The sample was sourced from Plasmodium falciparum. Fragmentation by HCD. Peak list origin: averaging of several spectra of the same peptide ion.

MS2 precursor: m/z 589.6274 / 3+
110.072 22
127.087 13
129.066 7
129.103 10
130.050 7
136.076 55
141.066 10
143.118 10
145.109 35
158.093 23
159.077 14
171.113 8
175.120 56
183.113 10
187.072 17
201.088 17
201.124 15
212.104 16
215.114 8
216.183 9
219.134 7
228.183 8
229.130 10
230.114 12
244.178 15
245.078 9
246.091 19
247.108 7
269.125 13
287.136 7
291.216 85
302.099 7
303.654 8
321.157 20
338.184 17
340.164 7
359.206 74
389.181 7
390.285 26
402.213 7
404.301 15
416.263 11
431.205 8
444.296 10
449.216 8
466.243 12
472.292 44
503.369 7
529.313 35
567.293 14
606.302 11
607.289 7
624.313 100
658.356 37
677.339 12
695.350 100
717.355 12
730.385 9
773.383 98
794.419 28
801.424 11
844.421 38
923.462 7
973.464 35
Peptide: [iTRAQ4plex]-VDLGEDAEVAGTQYR
Match probability: 99%
Modified residues: an iTRAQ 4-plex tag on the N-terminus
Chemical formula: C72[13C]3H119N20[15N]O28
Theoretical neutral mass: 1765.8604 Da
Explained intensity: 75%
Assigned peaks:
* 129.066 = internal AG
* 136.076 = imm(Y)
* 141.066 = internal GT-H2O
* 143.118 = internal LG-CO
* 145.109 = whole tag
* 158.093 = y1-NH3
* 159.077 = internal GT
* 171.113 = internal LG
* 175.120 = y1
* 187.072 = internal GE
* 201.088 = internal AE
* 212.104 = internal TQ-H2O
* 216.183 = a1
* 230.114 = internal TQ
* 244.178 = b1
* 245.078 = internal ED
* 269.125 = internal GTQ-H2O
* 287.136 = internal GTQ
* 302.099 = internal GED
* 303.654 = y5-H2O 2+
* 321.157 = y2-NH3
* 338.184 = y2
* 359.206 = b2
* 444.296 = a3
* 449.216 = y3-NH3
* 466.243 = y3
* 472.292 = b3
* 529.313 = b4
* 567.293 = y4
* 606.302 = y5-H2O
* 607.289 = y5-NH3
* 624.313 = y5
* 658.356 = b5
* 677.339 = y6-H2O
* 695.350 = y6
* 773.383 = b6
* 794.419 = y7
* 844.421 = b7
* 923.462 = y8
* 973.464 = b8